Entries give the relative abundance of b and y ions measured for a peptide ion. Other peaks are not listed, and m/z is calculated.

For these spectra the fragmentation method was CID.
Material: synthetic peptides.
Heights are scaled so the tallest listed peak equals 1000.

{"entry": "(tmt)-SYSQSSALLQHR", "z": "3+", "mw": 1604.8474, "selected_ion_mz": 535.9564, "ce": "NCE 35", "peaks": [[175.119, 119, "y1+"], [277.164, 95, "y4++"], [312.178, 238, "y2+"], [333.706, 119, "y5++"], [369.224, 119, "y6++"], [412.741, 286, "y7++"], [440.236, 810, "y3+"], [456.257, 286, "y8++"], [480.266, 238, "b2+"], [520.286, 667, "y9++"], [553.320, 1000, "y4+"], [563.802, 71, "y10++"], [567.298, 452, "b3+"], [645.333, 48, "y11++"], [666.405, 667, "y5+"], [695.356, 381, "b4+"], [716.375, 238, "b11++"], [737.442, 357, "y6+"], [782.388, 143, "b5+"], [824.474, 310, "y7+"], [869.420, 95, "b6+"], [911.506, 143, "y8+"], [940.457, 333, "b7+"], [1053.541, 119, "b8+"]]}

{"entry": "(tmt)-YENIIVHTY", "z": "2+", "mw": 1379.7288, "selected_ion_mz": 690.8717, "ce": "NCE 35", "peaks": [[283.129, 40, "y2+"], [420.188, 190, "y3+"], [519.256, 70, "y4+"], [522.276, 30, "b2+"], [549.811, 620, "b7++"], [600.335, 920, "b8++"], [632.340, 20, "y5+"], [636.319, 30, "b3+"], [749.403, 170, "b4+"], [859.467, 10, "y7+"], [862.487, 470, "b5+"], [961.556, 1000, "b6+"], [1098.615, 50, "b7+"]]}

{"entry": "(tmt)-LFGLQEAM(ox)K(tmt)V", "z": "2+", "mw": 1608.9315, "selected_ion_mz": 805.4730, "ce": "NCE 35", "peaks": [[343.254, 360, "b1+"], [475.344, 190, "y2+"], [490.323, 290, "b2+"], [547.344, 210, "b3+"], [560.815, 10, "y8++"], [622.380, 90, "y3+"], [634.350, 40, "y9++"], [660.428, 350, "b4+"], [693.417, 340, "y4+"], [746.934, 1000, "b9++"], [788.487, 340, "b5+"], [822.459, 130, "y5+"], [917.529, 470, "b6+"], [950.518, 240, "y6+"], [988.567, 240, "b7+"], [1063.602, 100, "y7+"], [1120.623, 310, "y8+"], [1135.602, 90, "b8+"], [1267.692, 370, "y9+"]]}

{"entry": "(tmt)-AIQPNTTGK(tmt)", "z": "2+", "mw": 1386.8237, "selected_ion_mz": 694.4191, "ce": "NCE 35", "peaks": [[301.207, 220, "b1+"], [375.221, 10, "y5++"], [376.276, 160, "y1+"], [414.291, 340, "b2+"], [423.748, 20, "y6++"], [433.297, 100, "y2+"], [487.777, 30, "y7++"], [534.345, 100, "y3+"], [542.350, 780, "b3+"], [544.319, 50, "y8++"], [635.393, 180, "y4+"], [639.403, 40, "b4+"], [749.435, 70, "y5+"], [753.446, 50, "b5+"], [846.488, 1000, "y6+"], [854.493, 30, "b6+"], [955.541, 60, "b7+"], [974.547, 140, "y7+"], [1012.562, 50, "b8+"], [1087.631, 150, "y8+"]]}

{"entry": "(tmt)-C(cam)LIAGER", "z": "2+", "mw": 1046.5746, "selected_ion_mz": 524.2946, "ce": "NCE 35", "peaks": [[175.119, 210, "y1+"], [273.156, 10, "y5++"], [304.162, 20, "y2+"], [329.698, 20, "y6++"], [361.183, 40, "y3+"], [390.201, 160, "b1+"], [432.220, 100, "y4+"], [503.285, 1000, "b2+"], [545.304, 100, "y5+"], [616.369, 370, "b3+"], [658.388, 190, "y6+"], [687.406, 310, "b4+"], [744.428, 150, "b5+"], [873.470, 450, "b6+"]]}